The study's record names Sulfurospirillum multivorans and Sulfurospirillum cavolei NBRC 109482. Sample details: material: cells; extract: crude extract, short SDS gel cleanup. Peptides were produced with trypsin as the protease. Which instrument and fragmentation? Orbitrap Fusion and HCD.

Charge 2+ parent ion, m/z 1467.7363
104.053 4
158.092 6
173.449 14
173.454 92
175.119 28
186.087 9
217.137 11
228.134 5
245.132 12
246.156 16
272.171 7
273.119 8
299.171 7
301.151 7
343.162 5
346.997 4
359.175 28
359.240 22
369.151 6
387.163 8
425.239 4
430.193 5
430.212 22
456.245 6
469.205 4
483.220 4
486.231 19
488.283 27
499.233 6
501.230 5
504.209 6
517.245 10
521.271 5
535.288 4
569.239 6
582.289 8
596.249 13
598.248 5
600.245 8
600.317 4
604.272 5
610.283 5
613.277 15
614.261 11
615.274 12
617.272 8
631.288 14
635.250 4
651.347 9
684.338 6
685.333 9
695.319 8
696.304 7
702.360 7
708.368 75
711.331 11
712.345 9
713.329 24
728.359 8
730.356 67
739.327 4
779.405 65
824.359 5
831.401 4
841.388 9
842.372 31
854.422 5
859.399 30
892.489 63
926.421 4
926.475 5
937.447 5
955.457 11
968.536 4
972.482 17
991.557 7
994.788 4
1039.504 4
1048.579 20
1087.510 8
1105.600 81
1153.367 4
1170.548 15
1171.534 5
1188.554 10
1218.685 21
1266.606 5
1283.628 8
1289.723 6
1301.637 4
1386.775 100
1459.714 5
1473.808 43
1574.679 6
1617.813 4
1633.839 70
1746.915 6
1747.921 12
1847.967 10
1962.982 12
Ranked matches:
1. MINASNVEIDTIC(cam)SPALGGVLAGYELAR (confidence 99%)
Mods: carbamidomethylation on C13 | Formula: C126H208N34O42S2 | Intensity explained: 76% | Bonds covered: 26 of 27 | Taxon: Sulfurospirillum multivorans | Residues whose order the peaks leave open: M1-I2
Fragment matches: 104.05 (imm(M)), 158.09 (y1-NH3), 175.12 (y1), 186.09 (internal NA), 217.14 (a2), 228.13 (internal IN), 245.13 (b2), 246.16 (y2), 273.12 (internal NAS), 299.17 (internal INA), 301.15 (internal SNV), 343.16 (internal NVE), 359.18 (b3), 359.24 (y3), 387.16 (internal NASN), 430.19 (internal SNVE), 430.21 (b4), 456.25 (internal NVEI), 488.28 (y4), 499.23 (b5-H2O), 517.25 (b5), 613.28 (b6-H2O), 614.26 (b6-NH3), 631.29 (b6), 651.35 (y5), 702.36 (a7), 708.37 (y6), 712.35 (b7-H2O), 713.33 (b7-NH3), 730.36 (b7), 779.41 (y7), 831.40 (a8), 841.39 (b8-H2O), 842.37 (b8-NH3), 859.40 (b8), 892.49 (y8), 955.46 (b9-NH3), 972.48 (b9), 991.56 (y9), 1048.58 (y10), 1087.51 (b10), 1105.60 (y11), 1170.55 (b11-H2O), 1171.53 (b11-NH3), 1188.55 (b11), 1218.69 (y12), 1283.63 (b12-H2O), 1289.72 (y13), 1301.64 (b12), 1386.78 (y14), 1473.81 (y15), 1633.84 (y16), 1746.92 (y17), 1747.92 (y17 M+1), 1847.97 (y18), 1962.98 (y19)